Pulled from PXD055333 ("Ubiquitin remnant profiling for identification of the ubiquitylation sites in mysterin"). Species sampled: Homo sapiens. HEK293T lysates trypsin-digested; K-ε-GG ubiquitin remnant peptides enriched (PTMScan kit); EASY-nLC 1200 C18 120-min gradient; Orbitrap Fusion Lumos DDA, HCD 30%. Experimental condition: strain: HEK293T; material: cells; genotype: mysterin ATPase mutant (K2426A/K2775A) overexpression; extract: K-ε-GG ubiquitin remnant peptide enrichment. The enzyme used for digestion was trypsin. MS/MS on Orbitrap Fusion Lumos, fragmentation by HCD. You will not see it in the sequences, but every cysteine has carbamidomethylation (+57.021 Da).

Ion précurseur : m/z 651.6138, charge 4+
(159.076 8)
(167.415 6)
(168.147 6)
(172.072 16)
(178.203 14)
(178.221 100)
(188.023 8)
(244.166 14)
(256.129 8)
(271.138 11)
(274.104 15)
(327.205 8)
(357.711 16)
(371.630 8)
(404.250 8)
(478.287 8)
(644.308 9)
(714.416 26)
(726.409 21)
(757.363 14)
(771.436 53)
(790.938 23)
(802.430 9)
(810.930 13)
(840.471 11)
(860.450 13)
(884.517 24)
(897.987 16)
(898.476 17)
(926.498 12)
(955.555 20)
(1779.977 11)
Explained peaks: 404.25 -> y4, 714.42 -> y7 +PNV, 357.71 -> y7^2, 771.44 -> y8 +G, 884.52 -> y9 +L, 172.07 -> b2 +GN, 271.14 -> b3 +V, 810.93 -> b15^2, 860.45 -> b16^2 +V, 256.13 -> int APS
Likeliest peptide: GNVYIHPTAK(+114.04)VAPSAVLGPNVSIGK [90%]
Monoisotopic mass: 2602.4231 Da
Error: +1.1 ppm
Backbone bonds with an ion: 7 of 24
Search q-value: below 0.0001
Source protein: Mannose-1-phosphate guanylyltransferase regulatory subunit alpha (GMPPA, Q96IJ6)
Position in protein: 285-309
Observed mass: 2602.426 Da
Residues whose order the peaks leave open: G1-N2, Y4-A15, P19-V21, S22-K25